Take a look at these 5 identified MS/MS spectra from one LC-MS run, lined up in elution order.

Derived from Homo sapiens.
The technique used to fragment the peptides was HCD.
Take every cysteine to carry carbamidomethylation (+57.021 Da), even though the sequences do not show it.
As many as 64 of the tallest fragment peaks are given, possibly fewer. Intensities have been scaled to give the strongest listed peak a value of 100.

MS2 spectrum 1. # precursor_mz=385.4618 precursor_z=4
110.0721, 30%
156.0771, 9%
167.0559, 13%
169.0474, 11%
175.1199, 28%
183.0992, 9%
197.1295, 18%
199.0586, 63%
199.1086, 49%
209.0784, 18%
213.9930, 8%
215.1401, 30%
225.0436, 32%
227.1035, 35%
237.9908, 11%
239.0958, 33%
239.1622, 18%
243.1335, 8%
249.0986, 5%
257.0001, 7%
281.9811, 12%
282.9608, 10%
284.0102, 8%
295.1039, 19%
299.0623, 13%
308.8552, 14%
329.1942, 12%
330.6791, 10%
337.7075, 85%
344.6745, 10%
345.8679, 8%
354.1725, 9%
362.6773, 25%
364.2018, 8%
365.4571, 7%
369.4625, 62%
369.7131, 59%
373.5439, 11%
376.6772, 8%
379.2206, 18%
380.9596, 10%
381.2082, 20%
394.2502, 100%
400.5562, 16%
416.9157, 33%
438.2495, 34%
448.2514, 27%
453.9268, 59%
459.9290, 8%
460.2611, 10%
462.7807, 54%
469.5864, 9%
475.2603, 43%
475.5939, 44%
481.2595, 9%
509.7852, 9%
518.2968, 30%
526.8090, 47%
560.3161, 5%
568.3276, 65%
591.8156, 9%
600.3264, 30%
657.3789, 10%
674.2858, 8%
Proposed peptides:
1. PELM[+15.9949]QHLGASKRR [0.99]
Modifications: oxidation on M4
Species: Homo sapiens
Fragment matches:
175.1199 y1
337.7075 y6++
394.2502 y7++
462.7807 y8++
308.8552 y8+++
526.8090 y9++
600.3264 y10++
400.5562 y10+++
438.2495 y11+++
481.2595 y12+++
227.1035 b2
376.6772 b6++
657.3789 y6-NH3
329.1942 y6-NH3++
518.2968 y9-NH3++
568.3276 y10-CH4SO++
591.8156 y10-NH3++
199.1086 a2
369.4625 prec-CH4SO++++
380.9596 prec-H2O++++
381.2082 prec-NH3++++
215.1401 int(EL-CO)
243.1335 int(EL)
110.0721 immonium H
369.7131 prec-CH4SO++++ 13C

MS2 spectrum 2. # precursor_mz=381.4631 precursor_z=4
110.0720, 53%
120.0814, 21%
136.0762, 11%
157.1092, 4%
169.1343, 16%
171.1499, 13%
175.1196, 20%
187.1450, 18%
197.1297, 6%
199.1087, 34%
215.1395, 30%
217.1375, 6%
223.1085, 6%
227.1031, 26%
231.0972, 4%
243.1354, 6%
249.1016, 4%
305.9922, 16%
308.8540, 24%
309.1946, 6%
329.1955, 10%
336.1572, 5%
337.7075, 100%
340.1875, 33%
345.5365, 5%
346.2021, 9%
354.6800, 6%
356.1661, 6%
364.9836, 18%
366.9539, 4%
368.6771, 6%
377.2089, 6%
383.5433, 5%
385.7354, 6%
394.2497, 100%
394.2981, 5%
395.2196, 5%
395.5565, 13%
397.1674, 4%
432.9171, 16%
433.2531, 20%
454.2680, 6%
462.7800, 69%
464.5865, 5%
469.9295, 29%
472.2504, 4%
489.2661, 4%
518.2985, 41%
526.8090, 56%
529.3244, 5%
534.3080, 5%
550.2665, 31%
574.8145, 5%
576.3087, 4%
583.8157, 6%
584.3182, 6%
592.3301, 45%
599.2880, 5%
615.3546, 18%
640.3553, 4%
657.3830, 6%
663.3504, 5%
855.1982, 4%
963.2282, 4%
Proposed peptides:
1. PELMQHLGASKRR [0.99]
Modifications: none
Species: Homo sapiens
Fragment matches:
175.1196 y1
309.1946 y5++
337.7075 y6++
394.2497 y7++
462.7800 y8++
308.8540 y8+++
526.8090 y9++
592.3301 y10++
395.2196 y10+++
432.9171 y11+++
227.1031 b2
340.1875 b3
599.2880 b5
368.6771 b6++
157.1092 y1-H2O
529.3244 y4-NH3
657.3830 y6-NH3
329.1955 y6-NH3++
385.7354 y7-NH3++
454.2680 y8-NH3++
518.2985 y9-NH3++
583.8157 y10-NH3++
640.3553 y11-NH3++
199.1087 a2
377.2089 prec-NH3++++
215.1395 int(EL-CO)
243.1354 int(EL)
397.1674 int(MQH)
110.0720 immonium H
433.2531 y11+++ 13C
584.3182 y10-NH3++ 13C

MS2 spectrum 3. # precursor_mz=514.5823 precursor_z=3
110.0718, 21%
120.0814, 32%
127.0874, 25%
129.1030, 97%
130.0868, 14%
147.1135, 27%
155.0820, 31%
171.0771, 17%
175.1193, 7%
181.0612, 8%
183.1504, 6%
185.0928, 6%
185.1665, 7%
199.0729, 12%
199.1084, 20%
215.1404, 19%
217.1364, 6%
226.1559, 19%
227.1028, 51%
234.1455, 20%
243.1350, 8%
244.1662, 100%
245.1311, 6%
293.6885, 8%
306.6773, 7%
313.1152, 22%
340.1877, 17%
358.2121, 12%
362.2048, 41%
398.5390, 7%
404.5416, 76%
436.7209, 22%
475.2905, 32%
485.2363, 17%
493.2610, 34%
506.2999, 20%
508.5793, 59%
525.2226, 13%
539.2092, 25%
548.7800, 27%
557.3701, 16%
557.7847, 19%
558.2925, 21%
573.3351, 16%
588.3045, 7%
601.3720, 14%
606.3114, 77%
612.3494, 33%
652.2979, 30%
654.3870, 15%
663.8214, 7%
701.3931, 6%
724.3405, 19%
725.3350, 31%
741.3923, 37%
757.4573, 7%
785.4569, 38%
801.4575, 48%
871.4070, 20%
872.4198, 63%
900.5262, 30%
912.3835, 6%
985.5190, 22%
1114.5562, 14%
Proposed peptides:
1. QSDPELMQ[+0.9840]HLGASK [0.99]
Modifications: deamidation on Q8
Species: Homo sapiens
Fragment matches:
147.1135 y1
234.1455 y2
362.2048 y4
475.2905 y5
612.3494 y6
306.6773 y6++
741.3923 y7
436.7209 y8++
985.5190 y9
493.2610 y9++
1114.5562 y10
557.7847 y10++
606.3114 y11++
404.5416 y11+++
663.8214 y12++
129.1030 y1-H2O
130.0868 y1-NH3
548.7800 y10-H2O++
199.0729 b2-NH3
313.1152 b3-H2O
539.2092 b5-H2O
652.2979 b6-H2O
912.3835 b8-H2O
525.2226 b9-H2O++
508.5793 prec-H2O+++
199.1084 int(PE-CO)
215.1404 int(EL-CO)
217.1364 int(LM-CO)
227.1028 int(PE)
243.1350 int(EL)
245.1311 int(LM)
340.1877 int(PEL)
110.0718 immonium H

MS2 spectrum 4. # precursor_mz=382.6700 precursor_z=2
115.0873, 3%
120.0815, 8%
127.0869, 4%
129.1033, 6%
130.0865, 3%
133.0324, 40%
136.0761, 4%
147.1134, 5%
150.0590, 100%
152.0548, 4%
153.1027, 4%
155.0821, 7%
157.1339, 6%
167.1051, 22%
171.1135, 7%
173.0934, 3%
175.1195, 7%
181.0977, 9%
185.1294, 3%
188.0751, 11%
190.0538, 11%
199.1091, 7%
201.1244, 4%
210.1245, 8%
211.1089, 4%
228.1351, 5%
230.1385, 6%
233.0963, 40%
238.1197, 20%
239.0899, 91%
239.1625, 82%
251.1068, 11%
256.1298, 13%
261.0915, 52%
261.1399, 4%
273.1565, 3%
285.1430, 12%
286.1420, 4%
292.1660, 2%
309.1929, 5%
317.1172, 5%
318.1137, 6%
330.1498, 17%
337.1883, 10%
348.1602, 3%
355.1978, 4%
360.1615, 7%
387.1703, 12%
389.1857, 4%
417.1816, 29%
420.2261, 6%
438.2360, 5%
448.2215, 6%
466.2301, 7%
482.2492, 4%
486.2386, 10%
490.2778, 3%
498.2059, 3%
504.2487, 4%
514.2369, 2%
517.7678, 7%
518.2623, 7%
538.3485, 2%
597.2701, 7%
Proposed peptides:
1. MEVGPTM [0.95]
Modifications: none
Species: Homo sapiens
Fragment matches:
150.0590 y1
251.1068 y2
348.1602 y3
504.2487 y5
261.0915 b2
360.1615 b3
417.1816 b4
514.2369 b5
330.1498 y3-H2O
387.1703 y4-H2O
486.2386 y5-H2O
597.2701 b6-H2O
233.0963 a2
389.1857 a4
238.1197 int(GPT-H2O)
256.1298 int(GPT)
286.1420 int(EVG)
355.1978 int(VGPT)

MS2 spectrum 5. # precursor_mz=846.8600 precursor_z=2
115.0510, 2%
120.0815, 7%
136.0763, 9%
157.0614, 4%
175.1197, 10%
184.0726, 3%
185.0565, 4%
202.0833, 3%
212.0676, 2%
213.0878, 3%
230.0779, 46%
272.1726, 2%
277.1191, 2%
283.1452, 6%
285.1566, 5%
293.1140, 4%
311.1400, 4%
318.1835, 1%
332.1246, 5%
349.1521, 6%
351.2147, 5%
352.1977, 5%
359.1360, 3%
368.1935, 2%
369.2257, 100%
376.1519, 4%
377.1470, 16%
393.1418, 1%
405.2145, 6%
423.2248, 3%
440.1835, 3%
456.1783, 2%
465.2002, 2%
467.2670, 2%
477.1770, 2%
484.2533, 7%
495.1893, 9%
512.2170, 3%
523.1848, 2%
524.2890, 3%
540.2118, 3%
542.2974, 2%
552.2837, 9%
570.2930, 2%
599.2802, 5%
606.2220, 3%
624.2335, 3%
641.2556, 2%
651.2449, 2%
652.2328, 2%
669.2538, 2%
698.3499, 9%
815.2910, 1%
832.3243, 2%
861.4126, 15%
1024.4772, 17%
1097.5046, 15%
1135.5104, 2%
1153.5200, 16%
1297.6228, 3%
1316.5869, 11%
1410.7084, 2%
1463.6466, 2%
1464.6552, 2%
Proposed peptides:
1. NN[+0.9840]FYEYYVDDPPR [0.85]
2. N[+0.9840]NFYEYYVDDPPR [0.05]
Modifications: deamidation on N2
Species: Homo sapiens
Fragment matches for the leading candidate:
175.1197 y1
272.1726 y2
369.2257 y3
484.2533 y4
599.2802 y5
698.3499 y6
861.4126 y7
1024.4772 y8
1153.5200 y9
1316.5869 y10
1463.6466 y11
230.0779 b2
377.1470 b3
540.2118 b4
669.2538 b5
832.3243 b6
351.2147 y3-H2O
352.1977 y3-NH3
1135.5104 y9-H2O
212.0676 b2-H2O
359.1360 b3-H2O
523.1848 b4-NH3
651.2449 b5-H2O
652.2328 b5-NH3
815.2910 b6-NH3
202.0833 a2
349.1521 a3
512.2170 a4
641.2556 a5
213.0878 int(DP)
283.1452 int(FY-CO)
293.1140 int(YE)
311.1400 int(FY)
440.1835 int(FYE)
456.1783 int(YEY)
120.0815 immonium F
136.0763 immonium Y
1464.6552 y11 13C